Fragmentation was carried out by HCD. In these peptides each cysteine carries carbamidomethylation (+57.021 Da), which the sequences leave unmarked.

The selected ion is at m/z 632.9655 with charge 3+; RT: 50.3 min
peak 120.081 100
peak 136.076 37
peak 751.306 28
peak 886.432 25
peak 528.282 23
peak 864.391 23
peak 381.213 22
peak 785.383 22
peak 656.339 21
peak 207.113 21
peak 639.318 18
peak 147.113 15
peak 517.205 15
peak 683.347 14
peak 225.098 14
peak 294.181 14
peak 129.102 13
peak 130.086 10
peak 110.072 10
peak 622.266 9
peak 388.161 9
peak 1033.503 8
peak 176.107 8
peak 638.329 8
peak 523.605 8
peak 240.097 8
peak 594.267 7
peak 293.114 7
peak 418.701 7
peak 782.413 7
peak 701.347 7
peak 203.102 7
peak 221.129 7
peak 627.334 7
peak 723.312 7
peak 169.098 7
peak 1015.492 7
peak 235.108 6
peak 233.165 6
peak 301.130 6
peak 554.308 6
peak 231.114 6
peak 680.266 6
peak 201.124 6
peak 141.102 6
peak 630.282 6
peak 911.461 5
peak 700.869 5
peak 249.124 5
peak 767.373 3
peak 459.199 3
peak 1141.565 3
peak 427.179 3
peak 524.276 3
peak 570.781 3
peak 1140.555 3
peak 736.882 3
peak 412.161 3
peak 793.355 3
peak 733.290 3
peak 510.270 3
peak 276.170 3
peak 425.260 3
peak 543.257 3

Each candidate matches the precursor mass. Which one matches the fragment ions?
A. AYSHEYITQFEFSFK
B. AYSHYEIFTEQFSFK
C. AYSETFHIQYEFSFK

B, which is AYSHYEIFTEQFSFK.

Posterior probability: 99%
Interpreted peaks:
120.081 → immonium F
136.076 → immonium Y
751.306 → b6
886.432 → y7
528.282 → y4
864.391 → b7
381.213 → y3
785.383 → y6
656.339 → y5
207.113 → a2
639.318 → y5-NH3
147.113 → y1
517.205 → int. SHYE
225.098 → int. SH
294.181 → y2
129.102 → y1-H2O
130.086 → y1-NH3
110.072 → immonium H
622.266 → b5
388.161 → int. YSH
1033.503 → y8
594.267 → a5
293.114 → int. YE
221.129 → int. FT-CO
723.312 → a6
1015.492 → y8-H2O
235.108 → b2
301.130 → int. HY
231.114 → int. FT-H2O
249.124 → int. FT
767.373 → y6-H2O
459.199 → b4
793.355 → b13-H2O++
733.290 → b6-H2O
510.270 → y4-H2O
276.170 → y2-H2O
543.257 → int. HYEI